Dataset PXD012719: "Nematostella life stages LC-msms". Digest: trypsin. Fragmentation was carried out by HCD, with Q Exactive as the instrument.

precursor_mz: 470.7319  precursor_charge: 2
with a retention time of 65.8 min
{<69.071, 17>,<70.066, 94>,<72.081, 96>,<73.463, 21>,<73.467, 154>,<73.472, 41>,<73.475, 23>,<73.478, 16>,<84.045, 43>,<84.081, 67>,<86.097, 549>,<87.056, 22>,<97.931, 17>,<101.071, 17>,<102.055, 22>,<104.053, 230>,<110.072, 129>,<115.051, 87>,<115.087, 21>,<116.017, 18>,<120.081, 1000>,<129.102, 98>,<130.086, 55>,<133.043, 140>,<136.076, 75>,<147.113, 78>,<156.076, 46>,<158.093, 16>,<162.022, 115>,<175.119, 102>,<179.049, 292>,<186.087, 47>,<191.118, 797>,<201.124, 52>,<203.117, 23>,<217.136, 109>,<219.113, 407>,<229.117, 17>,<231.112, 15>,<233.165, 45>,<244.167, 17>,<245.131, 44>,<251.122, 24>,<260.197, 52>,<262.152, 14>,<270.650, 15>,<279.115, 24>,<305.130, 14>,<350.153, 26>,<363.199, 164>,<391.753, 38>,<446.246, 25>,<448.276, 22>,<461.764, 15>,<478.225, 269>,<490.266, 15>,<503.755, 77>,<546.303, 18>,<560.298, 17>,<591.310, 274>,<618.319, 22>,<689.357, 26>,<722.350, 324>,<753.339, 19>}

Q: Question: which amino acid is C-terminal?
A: Arginine, written R.

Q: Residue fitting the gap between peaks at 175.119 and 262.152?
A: The residue mass of serine (S) is 87.032, which matches the gap of 87.033.

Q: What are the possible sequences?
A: AFMIDTSR
Reliability: secure, 99%
Alternatives: none

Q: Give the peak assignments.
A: 86.10 = imm(L/I), 104.05 = imm(M), 120.08 = imm(F), 158.09 = y1-NH3, 175.12 = y1, 191.12 = a2, 201.12 = internal ID-CO, 217.14 = internal MI-CO, 219.11 = b2, 229.12 = internal ID, 245.13 = internal MI, 251.12 = internal FM-CO, 262.15 = y2, 279.12 = internal FM, 350.15 = b3, 363.20 = y3, 478.23 = y4, 591.31 = y5, 722.35 = y6

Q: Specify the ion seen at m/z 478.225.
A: The signal at m/z 478.225 is annotated y4: the last 4 residues (DTSR), charge 1+.

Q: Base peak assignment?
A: Ion imm(F) is the peak at m/z 120.081: the immonium ion of phenylalanine.

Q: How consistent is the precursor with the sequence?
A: +0.9 ppm, based on a calculated m/z of 470.7315.

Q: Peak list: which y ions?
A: y1, y2, y3, y4, y5 and y6.